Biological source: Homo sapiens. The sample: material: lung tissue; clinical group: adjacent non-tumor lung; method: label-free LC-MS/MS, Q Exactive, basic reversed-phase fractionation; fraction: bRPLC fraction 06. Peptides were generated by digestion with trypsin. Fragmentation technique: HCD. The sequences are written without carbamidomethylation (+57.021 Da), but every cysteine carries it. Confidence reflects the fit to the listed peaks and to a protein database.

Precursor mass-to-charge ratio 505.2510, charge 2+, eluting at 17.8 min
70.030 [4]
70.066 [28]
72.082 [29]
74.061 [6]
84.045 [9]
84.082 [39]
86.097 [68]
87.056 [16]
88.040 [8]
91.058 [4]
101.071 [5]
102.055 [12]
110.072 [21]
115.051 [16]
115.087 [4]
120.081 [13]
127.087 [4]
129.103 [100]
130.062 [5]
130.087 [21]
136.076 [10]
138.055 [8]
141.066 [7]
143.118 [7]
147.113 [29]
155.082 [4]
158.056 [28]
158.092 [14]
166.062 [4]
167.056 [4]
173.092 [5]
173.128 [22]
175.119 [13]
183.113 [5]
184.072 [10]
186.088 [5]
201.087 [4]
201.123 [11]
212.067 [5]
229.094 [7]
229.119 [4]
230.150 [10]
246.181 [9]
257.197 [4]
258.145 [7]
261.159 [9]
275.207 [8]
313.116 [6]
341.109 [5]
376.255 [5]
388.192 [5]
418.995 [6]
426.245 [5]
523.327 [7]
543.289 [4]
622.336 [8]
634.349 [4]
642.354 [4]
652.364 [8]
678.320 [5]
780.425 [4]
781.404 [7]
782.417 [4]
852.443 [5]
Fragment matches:
* 74.061 = imm. T
* 84.045 = imm. E-H2O
* 84.082 = imm. K-NH3
* 87.056 = imm. N
* 102.055 = imm. E
* 120.081 = imm. F
* 129.103 = y1-H2O+
* 130.062 = a1+
* 130.087 = y1-NH3+
* 147.113 = y1+
* 158.056 = b1+
* 212.067 = b2-NH3+
* 229.094 = b2+
* 257.197 = y2-H2O+
* 275.207 = y2+
* 341.109 = b3-NH3+
* 376.255 = y3+
* 523.327 = y4+
* 634.349 = y5-H2O+
* 652.364 = y5+
* 781.404 = y6+
* 852.443 = y7+
Candidates: {"[+43.0058]-NAEEFTKK": "very high, 99%"}
Modifications: carbamylation on the N-terminus | Elemental formula: C43H68N12O16 | Calculated mass: 1008.4876 Da | Precursor error: -0.2 ppm | Matched intensity: 45% | Cleavages seen: 7 of 7